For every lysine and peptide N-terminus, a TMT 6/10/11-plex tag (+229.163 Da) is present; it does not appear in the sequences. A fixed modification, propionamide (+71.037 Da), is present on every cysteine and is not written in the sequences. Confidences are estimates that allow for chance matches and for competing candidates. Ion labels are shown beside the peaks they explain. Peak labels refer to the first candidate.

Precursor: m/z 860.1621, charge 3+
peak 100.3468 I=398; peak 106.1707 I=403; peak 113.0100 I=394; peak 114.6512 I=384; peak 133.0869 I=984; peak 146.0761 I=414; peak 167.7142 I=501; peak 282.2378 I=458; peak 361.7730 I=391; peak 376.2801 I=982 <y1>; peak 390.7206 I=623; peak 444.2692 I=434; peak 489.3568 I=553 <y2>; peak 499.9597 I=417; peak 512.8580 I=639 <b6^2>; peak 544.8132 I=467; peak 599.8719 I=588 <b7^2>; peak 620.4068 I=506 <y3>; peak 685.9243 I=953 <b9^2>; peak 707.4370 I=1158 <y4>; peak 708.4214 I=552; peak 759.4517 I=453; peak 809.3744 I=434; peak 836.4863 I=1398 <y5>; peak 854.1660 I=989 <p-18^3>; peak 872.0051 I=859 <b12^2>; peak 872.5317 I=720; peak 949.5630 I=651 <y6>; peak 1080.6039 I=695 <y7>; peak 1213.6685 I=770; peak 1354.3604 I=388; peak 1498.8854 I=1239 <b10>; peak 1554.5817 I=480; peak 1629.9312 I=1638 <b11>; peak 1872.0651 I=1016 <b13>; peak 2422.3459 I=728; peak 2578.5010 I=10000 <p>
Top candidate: AGKPVICATQMLESMIK, probability 0.99
Molecular formula: C105[13C]12H203N24[15N]3O30S3
Calculated monoisotopic mass: 2577.4665 Da
Error: -0.8 ppm
Backbone bonds with an ion: 10 of 16
From protein: Pyruvate kinase PKM (Pkm, P52480)
Protein positions: 320-336
Precursor neutral mass: 2577.464 Da
Order taken from the database: A1-I6, A8-T9

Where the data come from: Material from Mus musculus was analysed. Conditions of this sample: material: brain myelin; mixed conditions: wild type and FA2H knockout at 6, 13 and 17 months. The proteins were cleaved with trypsin. These spectra were measured on LTQ Orbitrap Velos. Processing: isotope clusters collapsed and converted to charge 1; other peaks left as measured.